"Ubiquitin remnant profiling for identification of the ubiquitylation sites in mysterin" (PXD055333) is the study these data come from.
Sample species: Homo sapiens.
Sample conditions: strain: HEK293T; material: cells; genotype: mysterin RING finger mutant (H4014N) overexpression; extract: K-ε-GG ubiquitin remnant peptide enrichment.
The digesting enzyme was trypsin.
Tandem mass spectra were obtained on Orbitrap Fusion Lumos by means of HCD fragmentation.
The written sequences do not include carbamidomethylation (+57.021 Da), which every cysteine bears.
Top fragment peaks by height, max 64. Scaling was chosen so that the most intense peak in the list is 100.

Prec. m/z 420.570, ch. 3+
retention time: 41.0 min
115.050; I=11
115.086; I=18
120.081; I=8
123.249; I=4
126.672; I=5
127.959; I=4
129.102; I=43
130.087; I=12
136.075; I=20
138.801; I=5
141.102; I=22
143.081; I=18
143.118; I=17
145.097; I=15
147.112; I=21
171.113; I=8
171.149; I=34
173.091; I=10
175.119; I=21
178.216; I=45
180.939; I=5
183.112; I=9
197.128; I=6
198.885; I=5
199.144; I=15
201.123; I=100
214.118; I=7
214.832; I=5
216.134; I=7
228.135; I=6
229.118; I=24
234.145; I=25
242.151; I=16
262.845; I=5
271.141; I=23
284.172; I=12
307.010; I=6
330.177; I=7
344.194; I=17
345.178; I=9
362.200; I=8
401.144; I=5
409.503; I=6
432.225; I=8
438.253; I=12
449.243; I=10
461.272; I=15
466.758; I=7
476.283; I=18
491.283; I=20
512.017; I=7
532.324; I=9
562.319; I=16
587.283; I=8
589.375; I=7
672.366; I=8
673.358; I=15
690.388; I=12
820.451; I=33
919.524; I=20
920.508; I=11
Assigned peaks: 147.112 [y1] | 234.145 [y2] | 362.200 [y3] | 461.272 [y4] | 562.319 [y5] | 690.388 [y6] | 466.758 [y7++] | 229.118 [b2] | 129.102 [y1-H2O] | 130.087 [y1-NH3] | 216.134 [y2-H2O] | 344.194 [y3-H2O] | 345.178 [y3-NH3] | 173.091 [y3-NH3++] | 672.366 [y6-H2O] | 673.358 [y6-NH3] | 201.123 [a2]
Top hit: DLVK[+114.0429]QTVQSK - firm, 99%
Monoisotopic mass: 1258.6881 Da; Backbone bonds with an ion: 8 of 9; Source protein: Baculoviral IAP repeat-containing protein 2 (BIRC2, Q13490)